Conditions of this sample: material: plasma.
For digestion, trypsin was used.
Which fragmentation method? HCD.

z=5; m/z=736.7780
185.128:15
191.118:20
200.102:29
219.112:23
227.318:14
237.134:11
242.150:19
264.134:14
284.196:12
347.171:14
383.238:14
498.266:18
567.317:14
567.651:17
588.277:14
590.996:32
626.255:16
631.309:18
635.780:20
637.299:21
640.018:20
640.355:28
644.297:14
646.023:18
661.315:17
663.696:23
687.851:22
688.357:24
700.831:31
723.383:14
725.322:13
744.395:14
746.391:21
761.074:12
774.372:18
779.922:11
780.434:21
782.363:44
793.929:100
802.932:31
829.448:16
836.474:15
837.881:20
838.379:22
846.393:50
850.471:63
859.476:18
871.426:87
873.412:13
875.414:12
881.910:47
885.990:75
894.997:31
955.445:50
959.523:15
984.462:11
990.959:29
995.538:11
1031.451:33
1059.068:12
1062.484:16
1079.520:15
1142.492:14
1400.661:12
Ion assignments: nothing assigned
ID: unidentified
Precursor neutral mass: 3678.854 Da